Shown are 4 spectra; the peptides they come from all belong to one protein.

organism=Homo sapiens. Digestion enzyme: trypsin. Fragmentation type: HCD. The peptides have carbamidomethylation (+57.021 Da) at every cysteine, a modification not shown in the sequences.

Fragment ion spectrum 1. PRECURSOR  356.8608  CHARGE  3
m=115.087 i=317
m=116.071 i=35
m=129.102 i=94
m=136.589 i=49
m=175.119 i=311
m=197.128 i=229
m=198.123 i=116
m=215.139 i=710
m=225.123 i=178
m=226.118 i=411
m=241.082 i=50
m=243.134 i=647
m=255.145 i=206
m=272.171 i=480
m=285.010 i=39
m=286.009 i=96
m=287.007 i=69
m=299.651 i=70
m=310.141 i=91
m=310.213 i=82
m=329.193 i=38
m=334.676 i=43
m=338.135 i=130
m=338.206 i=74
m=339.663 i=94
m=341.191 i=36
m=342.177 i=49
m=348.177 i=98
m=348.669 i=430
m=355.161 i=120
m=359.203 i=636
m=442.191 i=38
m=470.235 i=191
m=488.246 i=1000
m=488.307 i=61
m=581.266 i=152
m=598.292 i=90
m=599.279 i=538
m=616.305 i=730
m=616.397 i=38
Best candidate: ELIPQESPR
ID confidence: very high, 99%
Assigned peaks:
mz,ion
175.119,y1
272.171,y2
136.589,y2²⁺
359.203,y3
488.246,y4
616.305,y5
243.134,b2
255.145,y2-NH3
341.191,y3-H2O
342.177,y3-NH3
470.235,y4-H2O
598.292,y5-H2O
599.279,y5-NH3
299.651,y5-H2O²⁺
348.177,y6-H2O²⁺
348.669,y6-NH3²⁺
225.123,b2-H2O
338.206,b3-H2O
215.139,a2
198.123,internal PQ-CO
226.118,internal PQ
355.161,internal PQE
442.191,internal PQES

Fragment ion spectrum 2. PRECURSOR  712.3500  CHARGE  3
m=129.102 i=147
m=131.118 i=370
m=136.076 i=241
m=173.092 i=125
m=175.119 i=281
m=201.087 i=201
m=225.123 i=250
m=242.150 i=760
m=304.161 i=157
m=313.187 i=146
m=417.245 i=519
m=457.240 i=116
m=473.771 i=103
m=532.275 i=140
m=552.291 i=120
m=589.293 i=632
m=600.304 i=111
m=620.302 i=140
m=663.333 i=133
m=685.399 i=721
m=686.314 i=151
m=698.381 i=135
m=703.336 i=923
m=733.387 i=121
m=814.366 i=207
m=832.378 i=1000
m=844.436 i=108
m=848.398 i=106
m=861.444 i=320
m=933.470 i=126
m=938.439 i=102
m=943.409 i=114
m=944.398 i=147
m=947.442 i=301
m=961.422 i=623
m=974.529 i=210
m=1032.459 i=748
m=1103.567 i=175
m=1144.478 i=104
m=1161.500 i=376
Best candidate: LQAQKEYLEAEENGDLER
ID confidence: very high, 99%
Assigned peaks:
mz,ion
175.119,y1
304.161,y2
417.245,y3
532.275,y4
589.293,y5
703.336,y6
832.378,y7
961.422,y8
1032.459,y9
1161.500,y10
947.442,y16²⁺
242.150,b2
313.187,b3
698.381,b6
861.444,b7
974.529,b8
1103.567,b9
552.291,b9²⁺
686.314,y6-NH3
814.366,y7-H2O
943.409,y8-H2O
944.398,y8-NH3
1144.478,y10-NH3
938.439,y16-H2O²⁺
225.123,b2-NH3
173.092,internal EA-CO
201.087,internal EA
457.240,internal AQKE
136.076,Imm-Y

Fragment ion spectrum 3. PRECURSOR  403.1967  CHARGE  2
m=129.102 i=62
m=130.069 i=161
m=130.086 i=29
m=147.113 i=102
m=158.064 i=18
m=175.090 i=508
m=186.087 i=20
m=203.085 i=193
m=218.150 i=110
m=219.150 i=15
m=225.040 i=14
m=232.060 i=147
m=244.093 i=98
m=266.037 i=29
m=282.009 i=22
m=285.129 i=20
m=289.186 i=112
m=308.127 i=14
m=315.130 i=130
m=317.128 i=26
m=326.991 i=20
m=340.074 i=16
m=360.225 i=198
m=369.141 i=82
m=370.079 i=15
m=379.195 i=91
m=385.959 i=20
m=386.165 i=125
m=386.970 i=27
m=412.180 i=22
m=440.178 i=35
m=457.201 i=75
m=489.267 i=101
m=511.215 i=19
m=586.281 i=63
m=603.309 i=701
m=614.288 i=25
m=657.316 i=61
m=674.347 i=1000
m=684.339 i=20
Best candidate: MANEAAAK
ID confidence: very high, 99%
Assigned peaks:
mz,ion
147.113,y1
218.150,y2
289.186,y3
360.225,y4
489.267,y5
603.309,y6
674.347,y7
203.085,b2
317.128,b3
129.102,y1-H2O
130.086,y1-NH3
586.281,y6-NH3
657.316,y7-NH3
175.090,a2
186.087,internal AN
244.093,internal NE
315.130,internal ANE
386.165,internal ANEA

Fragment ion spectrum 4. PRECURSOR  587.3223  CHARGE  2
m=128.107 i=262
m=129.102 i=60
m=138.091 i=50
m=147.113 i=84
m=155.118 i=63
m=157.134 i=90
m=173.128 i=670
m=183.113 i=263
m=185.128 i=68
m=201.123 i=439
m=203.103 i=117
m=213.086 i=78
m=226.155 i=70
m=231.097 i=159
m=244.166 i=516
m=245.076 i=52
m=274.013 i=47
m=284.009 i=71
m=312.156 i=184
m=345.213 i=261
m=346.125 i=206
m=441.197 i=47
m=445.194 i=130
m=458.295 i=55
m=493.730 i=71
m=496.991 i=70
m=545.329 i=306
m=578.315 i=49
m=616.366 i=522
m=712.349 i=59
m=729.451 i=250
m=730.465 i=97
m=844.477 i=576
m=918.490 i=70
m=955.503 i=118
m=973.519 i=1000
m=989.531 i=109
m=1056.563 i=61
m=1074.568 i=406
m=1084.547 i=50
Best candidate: VTEN(deam)LASLTPK
ID confidence: very high, 99%
Assigned peaks:
mz,ion
147.113,y1
244.166,y2
345.213,y3
458.295,y4
545.329,y5
616.366,y6
729.451,y7
844.477,y8
973.519,y9
1074.568,y10
201.123,b2
445.194,b4
129.102,y1-H2O
226.155,y2-H2O
955.503,y9-H2O
1056.563,y10-H2O
183.113,b2-H2O
312.156,b3-H2O
173.128,a2
578.315,p-H2O²⁺
157.134,internal LA-CO
185.128,internal LA
203.103,internal TE-CO
213.086,internal TE-H2O
231.097,internal TE
245.076,internal EN(deam)
346.125,internal TEN(deam)

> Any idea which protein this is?
Splicing factor ESS-2 homolog (ESS2, Q96DF8).

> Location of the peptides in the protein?
LQAQKEYLEAEENGDLER (62-79), ELIPQESPR (286-294), MANEAAAK (359-366), VTENLASLTPK (378-388).

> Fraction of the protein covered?
46 of 476 residues, which is 10%.